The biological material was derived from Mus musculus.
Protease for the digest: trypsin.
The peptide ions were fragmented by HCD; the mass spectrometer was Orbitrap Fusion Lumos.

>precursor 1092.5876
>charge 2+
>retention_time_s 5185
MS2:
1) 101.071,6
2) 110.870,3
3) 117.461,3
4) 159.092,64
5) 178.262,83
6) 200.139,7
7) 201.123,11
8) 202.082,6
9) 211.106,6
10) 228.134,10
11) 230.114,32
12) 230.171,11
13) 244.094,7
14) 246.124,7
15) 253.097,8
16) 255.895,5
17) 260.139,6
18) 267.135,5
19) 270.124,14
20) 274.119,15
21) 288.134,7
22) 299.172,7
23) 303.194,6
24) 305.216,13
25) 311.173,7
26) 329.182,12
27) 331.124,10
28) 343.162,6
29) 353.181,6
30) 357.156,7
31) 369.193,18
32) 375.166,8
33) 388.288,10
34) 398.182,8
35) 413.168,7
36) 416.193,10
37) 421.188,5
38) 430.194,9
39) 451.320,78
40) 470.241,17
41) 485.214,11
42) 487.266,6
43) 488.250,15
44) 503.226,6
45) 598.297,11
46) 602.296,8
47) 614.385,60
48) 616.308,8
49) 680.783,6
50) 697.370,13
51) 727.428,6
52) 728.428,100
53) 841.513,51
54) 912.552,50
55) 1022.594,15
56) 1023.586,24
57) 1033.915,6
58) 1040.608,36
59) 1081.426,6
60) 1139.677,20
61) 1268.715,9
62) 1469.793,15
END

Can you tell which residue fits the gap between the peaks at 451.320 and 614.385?
The peaks are 163.065 apart, matching tyrosine (Y) with residue mass 163.063.

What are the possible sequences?
LSWTQVSNEVQALNYK(+304.21) 99%

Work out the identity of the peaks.
Q immonium = 101.071, W immonium = 159.092, int(QV-CO) = 200.139, b(2) = 201.123, int(SN) = 202.082, int(QV) = 228.134, int(TQ) = 230.114, int(NE) = 244.094, int(SW-CO) = 246.124, int(WT-CO) = 260.139, int(WT-H2O) = 270.124, int(SW) = 274.119, int(WT) = 288.134, int(VQA) = 299.172, cleaved tag = 305.216, int(TQV-H2O) = 311.173, int(TQV) = 329.182, int(SNE) = 331.124, int(NEV) = 343.162, int(SWT-H2O) = 357.156, b(3)-H2O = 369.193, int(SWT) = 375.166, int(WTQ-H2O) = 398.182, int(WTQ) = 416.193, int(VSNE) = 430.194, y(1) = 451.320, b(4)-H2O = 470.241, b(4) = 488.250, int(SWTQ) = 503.226, b(5)-H2O = 598.297, y(2) = 614.385, b(5) = 616.308, b(6)-H2O = 697.370, y(3) = 728.428, y(4) = 841.513, y(5) = 912.552, y(6)-NH3 = 1023.586, y(6) = 1040.608, y(7) = 1139.677, y(8) = 1268.715, y(10) = 1469.793

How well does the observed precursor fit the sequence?
Calculated m/z: 1092.5846; error: +2.7 ppm.